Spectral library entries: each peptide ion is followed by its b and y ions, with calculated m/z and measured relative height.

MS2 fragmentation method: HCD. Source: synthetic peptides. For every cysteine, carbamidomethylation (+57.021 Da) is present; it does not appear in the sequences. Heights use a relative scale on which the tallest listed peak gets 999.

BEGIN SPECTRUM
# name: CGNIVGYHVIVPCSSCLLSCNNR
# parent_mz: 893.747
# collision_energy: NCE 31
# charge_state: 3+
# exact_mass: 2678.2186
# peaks
175.1190: 225 <y1>
218.0594: 95 <b2>
332.1023: 350 <b3>
445.1864: 189 <b4>
451.2029: 73 <b8²⁺>
500.7371: 303 <b9²⁺>
544.2548: 129 <b5>
557.2791: 147 <b10²⁺>
563.2355: 253 <y4>
650.2675: 845 <y5>
734.3105: 633 <y12²⁺>
763.3516: 667 <y6>
764.3396: 297 <b7>
876.4356: 458 <y7>
1000.4669: 355 <b9>
1036.4663: 222 <y8>
1113.5510: 462 <b10>
1123.4983: 239 <y9>
1210.5303: 354 <y10>
1212.6194: 999 <b11>
1370.5609: 105 <y11>
1467.6138: 585 <y12>
1566.6821: 76 <y13>
1679.7662: 81 <y14>
END SPECTRUM

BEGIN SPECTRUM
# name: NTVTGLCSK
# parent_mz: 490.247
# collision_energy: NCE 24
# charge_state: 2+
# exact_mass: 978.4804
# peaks
147.1128: 14 <y1>
216.0979: 360 <b2>
234.1448: 30 <y2>
315.1663: 101 <b3>
333.1680: 10 <y6²⁺>
382.7022: 11 <y7²⁺>
394.1755: 68 <y3>
416.2140: 38 <b4>
433.2260: 14 <y8²⁺>
507.2596: 37 <y4>
564.2810: 285 <y5>
665.3287: 999 <y6>
764.3971: 656 <y7>
865.4448: 29 <y8>
END SPECTRUM

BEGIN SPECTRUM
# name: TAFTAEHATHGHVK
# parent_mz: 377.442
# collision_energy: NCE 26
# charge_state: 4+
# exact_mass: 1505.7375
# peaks
147.1128: 99 <y1>
173.0921: 310 <b2>
246.1812: 78 <y2>
289.1639: 35 <y5²⁺>
362.8528: 45 <y10³⁺>
375.2063: 60 <y7²⁺>
396.5354: 180 <y11³⁺>
421.1951: 55 <b12³⁺>
440.2616: 80 <y4>
443.7357: 229 <y8²⁺>
445.5582: 323 <y12³⁺>
469.2372: 59 <y13³⁺>
508.2570: 147 <y9²⁺>
543.7756: 760 <y10²⁺>
577.3205: 41 <y5>
594.2994: 999 <y11²⁺>
667.8336: 72 <y12²⁺>
678.3682: 43 <y6>
749.4053: 72 <y7>
886.4642: 41 <y8>
END SPECTRUM

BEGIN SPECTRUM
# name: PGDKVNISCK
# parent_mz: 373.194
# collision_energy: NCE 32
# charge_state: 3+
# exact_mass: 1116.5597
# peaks
147.1128: 318 <y1>
155.0815: 73 <b2>
249.1396: 39 <b5²⁺>
270.1085: 251 <b3>
307.1435: 538 <y2>
394.1755: 999 <y3>
398.2034: 174 <b4>
406.2191: 72 <b8²⁺>
424.7366: 124 <y7²⁺>
482.2500: 68 <y8²⁺>
497.2718: 128 <b5>
507.2596: 315 <y4>
510.7608: 288 <y9²⁺>
611.3148: 93 <b6>
621.3025: 577 <y5>
720.3709: 345 <y6>
END SPECTRUM

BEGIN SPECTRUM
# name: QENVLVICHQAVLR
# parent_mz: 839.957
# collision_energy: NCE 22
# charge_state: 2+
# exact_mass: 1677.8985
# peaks
175.1190: 205 <y1>
288.2030: 197 <y2>
471.2198: 395 <b4>
584.3038: 350 <b5>
586.3671: 116 <y5>
683.3723: 274 <b6>
711.4059: 552 <y12²⁺>
723.4260: 263 <y6>
796.4564: 139 <b7>
883.4567: 737 <y7>
996.5408: 999 <y8>
1095.6091: 574 <y9>
1208.6932: 543 <y10>
END SPECTRUM

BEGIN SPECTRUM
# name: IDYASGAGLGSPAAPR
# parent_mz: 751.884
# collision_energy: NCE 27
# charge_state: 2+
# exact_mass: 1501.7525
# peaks
175.1190: 15 <y1>
229.1183: 140 <b2>
272.1717: 315 <y2>
343.2088: 85 <y3>
392.1816: 315 <b3>
414.2459: 13 <y4>
463.2187: 128 <b4>
511.2987: 445 <y5>
520.7778: 29 <y12²⁺>
550.2507: 65 <b5>
556.2964: 26 <y13²⁺>
598.3307: 214 <y6>
607.2722: 47 <b6>
637.8280: 93 <y14²⁺>
655.3522: 999 <y7>
678.3093: 121 <b7>
735.3308: 147 <b8>
768.4363: 235 <y8>
825.4577: 876 <y9>
848.4149: 98 <b9>
896.4948: 251 <y10>
905.4363: 31 <b10>
953.5163: 579 <y11>
992.4683: 44 <b11>
1040.5483: 757 <y12>
1111.5854: 227 <y13>
1160.5582: 9 <b13>
1231.5953: 23 <b14>
1274.6488: 67 <y14>
1389.6757: 24 <y15>
END SPECTRUM

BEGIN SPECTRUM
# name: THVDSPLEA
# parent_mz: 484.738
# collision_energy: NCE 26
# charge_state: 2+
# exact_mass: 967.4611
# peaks
219.0975: 151 <y2>
239.1139: 92 <b2>
270.6243: 8 <b5²⁺>
319.1506: 455 <b6²⁺>
332.1816: 8 <y3>
338.1823: 93 <b3>
375.6927: 54 <b7²⁺>
429.2344: 26 <y4>
440.2140: 82 <b8²⁺>
453.2092: 77 <b4>
540.2413: 633 <b5>
637.2940: 217 <b6>
750.3781: 999 <b7>
879.4207: 119 <b8>
END SPECTRUM

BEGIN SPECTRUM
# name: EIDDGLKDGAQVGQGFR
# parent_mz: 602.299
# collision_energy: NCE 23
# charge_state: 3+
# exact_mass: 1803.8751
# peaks
175.1190: 41 <y1>
243.1339: 181 <b2>
282.6481: 33 <y5²⁺>
332.1823: 139 <y6²⁺>
379.2088: 148 <y3>
396.2116: 75 <y7²⁺>
507.2674: 153 <y4>
507.7405: 24 <b10²⁺>
564.2889: 999 <y5>
571.7698: 84 <b11²⁺>
581.8018: 173 <y11²⁺>
621.3041: 56 <b12²⁺>
638.3439: 92 <y12²⁺>
663.3573: 462 <y6>
666.8546: 242 <y13²⁺>
724.3680: 194 <y14²⁺>
781.8815: 831 <y15²⁺>
791.4158: 88 <y7>
1014.4738: 37 <b10>
1142.5323: 40 <b11>
END SPECTRUM